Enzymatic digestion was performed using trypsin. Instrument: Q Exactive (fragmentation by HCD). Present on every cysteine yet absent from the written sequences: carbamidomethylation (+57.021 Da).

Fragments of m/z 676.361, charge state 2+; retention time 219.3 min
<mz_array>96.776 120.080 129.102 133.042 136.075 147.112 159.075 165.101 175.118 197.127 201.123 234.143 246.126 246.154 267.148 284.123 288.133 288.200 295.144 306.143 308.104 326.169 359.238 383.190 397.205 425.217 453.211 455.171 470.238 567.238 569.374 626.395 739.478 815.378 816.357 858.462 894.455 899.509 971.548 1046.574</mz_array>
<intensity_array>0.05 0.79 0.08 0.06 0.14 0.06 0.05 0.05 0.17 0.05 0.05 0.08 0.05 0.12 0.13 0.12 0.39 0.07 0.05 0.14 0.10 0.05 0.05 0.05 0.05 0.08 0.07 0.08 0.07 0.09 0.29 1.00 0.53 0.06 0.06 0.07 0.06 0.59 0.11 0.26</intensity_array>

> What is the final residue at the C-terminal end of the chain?
Arginine [R].

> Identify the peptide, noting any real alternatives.
ASFFCIGPLLAR
Conf.: confident, 99%
Runners-up: none

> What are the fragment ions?
m/z 120.080: Imm-F
m/z 133.042: Imm-C(cam)
m/z 159.075: b2
m/z 175.118: y1
m/z 246.154: y2
m/z 267.148: internal-FF-CO
m/z 288.133: b3-H2O
m/z 295.144: internal-FF
m/z 306.143: b3
m/z 308.104: internal-FC
m/z 359.238: y3
m/z 425.217: a4
m/z 453.211: b4
m/z 455.171: internal-FFC
m/z 569.374: y5
m/z 626.395: y6
m/z 739.478: y7
m/z 899.509: y8
m/z 1046.574: y9

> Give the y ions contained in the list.
y1, y2, y3, y5, y6, y7, y8 and y9.